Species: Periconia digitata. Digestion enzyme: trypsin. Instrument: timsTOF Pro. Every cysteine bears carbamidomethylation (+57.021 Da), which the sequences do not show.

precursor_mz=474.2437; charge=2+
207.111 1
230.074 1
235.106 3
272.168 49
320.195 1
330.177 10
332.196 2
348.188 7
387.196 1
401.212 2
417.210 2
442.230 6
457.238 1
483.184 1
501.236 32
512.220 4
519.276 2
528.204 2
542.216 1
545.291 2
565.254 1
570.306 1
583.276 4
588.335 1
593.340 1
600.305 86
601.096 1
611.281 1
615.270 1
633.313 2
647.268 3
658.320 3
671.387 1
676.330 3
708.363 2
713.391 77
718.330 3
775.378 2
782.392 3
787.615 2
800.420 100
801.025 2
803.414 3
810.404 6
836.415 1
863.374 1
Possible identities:
- FSLVNDPR, confident, 99%
Formula: C42H66N12O13
Precursor error: -15.2 ppm
Matched intensity: 86%
Backbone bonds with an ion: 6 of 7
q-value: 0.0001
Source protein: Bleomycin hydrolase (PDIGIT_LOCUS3864, A0A9W4U6T5)
Location: 396-403
Species: Periconia digitata
Neutral mass: 946.473 Da
Termini: one end was not made by the enzyme
Residues whose order the peaks leave open: P7-R8
Fragment assignments: y2 at 272.17, y3 at 387.20, y4 at 501.24, y5 at 600.31, y6 at 713.39, y7 at 800.42, b2 at 235.11, b3 at 348.19, b6 at 676.33, y5-NH3 at 583.28, b3-H2O at 330.18, b6-H2O at 658.32, a2 at 207.11, a3 at 320.20, internal ND at 230.07